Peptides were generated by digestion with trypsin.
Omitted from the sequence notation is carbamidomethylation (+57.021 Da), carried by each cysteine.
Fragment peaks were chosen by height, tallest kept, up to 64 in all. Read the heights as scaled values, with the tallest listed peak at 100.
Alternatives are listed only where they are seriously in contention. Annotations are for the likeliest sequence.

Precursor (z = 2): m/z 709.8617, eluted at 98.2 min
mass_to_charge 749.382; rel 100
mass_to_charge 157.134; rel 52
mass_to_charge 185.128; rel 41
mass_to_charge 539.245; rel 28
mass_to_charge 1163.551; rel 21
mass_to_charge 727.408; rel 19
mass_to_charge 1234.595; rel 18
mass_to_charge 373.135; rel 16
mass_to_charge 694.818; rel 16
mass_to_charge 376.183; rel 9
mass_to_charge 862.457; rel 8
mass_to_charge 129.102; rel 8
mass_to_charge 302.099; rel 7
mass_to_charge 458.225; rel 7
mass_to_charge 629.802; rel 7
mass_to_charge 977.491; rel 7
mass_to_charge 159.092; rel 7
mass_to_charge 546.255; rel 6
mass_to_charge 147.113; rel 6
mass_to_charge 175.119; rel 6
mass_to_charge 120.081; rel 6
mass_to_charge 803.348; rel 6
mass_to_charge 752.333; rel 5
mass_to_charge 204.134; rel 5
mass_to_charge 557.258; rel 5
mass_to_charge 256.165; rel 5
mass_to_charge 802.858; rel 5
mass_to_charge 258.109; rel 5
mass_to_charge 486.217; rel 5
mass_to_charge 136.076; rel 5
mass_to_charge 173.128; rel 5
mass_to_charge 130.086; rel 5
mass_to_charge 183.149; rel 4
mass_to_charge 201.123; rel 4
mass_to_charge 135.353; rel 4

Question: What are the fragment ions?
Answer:
- y1-H2O, 129.10
- y1-NH3, 130.09
- Imm-Y, 136.08
- y1, 147.11
- a2, 157.13
- b2, 185.13
- y2, 204.13
- b3, 256.17
- internal-AGE, 258.11
- internal-GED, 302.10
- internal-AGED, 373.14
- y4, 376.18
- y5, 539.25
- internal-PIYGD, 546.26
- b6, 557.26
- y7, 749.38
- y9, 977.49
- y11, 1163.55
- y12, 1234.60

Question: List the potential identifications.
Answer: ALAGEDIPIYGDGK (0.99)

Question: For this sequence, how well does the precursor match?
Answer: Taking 709.8617 as the calculated m/z, the error equals 0.0 ppm.